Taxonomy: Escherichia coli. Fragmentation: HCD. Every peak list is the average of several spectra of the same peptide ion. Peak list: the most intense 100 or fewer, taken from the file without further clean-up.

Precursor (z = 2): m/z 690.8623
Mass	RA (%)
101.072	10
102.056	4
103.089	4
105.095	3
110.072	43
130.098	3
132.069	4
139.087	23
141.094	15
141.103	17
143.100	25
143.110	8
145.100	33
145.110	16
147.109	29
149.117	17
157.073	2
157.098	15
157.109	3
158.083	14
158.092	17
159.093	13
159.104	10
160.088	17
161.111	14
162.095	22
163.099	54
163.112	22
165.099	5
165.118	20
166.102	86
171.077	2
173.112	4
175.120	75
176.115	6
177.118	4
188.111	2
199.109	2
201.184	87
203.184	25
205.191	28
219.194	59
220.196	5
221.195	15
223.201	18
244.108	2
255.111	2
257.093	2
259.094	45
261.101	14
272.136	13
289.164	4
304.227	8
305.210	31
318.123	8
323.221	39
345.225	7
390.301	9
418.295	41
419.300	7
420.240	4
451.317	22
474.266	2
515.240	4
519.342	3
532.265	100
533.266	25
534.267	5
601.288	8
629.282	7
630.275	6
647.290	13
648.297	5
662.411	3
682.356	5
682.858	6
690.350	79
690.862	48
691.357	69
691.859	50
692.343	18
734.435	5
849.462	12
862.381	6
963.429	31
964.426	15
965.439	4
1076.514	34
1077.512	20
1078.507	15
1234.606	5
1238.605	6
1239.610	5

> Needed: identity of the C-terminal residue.
Arginine, i.e. R.

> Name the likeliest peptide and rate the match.
- (+304.21)-ITTNN(+0.98)GWNR [confident]

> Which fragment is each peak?
mz,ion
157.11,y1-H2O
158.09,y1-NH3
159.09,immonium W
175.12,y1
272.14,y2-NH3
289.16,y2
305.21,tag ion
390.30,a1
418.30,b1
419.30,b1 13C
515.24,y4-NH3
519.34,b2
532.27,y4
533.27,y4 13C
534.27,y4 13C2
647.29,y5
648.30,y5 13C
682.36,p-NH3^2
682.86,p-NH3^2 13C
690.86,p^2
691.36,p^2 13C
691.86,p^2 13C2
734.44,b4
849.46,b5
862.38,y7
963.43,y8
964.43,y8 13C
965.44,y8 13C2

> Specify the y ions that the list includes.
y1, y2, y4, y5, y7 and y8.

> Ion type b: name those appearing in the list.
b1, b2, b4 and b5.

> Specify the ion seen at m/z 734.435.
The ion at m/z 734.435 is b4, corresponding to the first 4 residues (ITTN), charge 1+.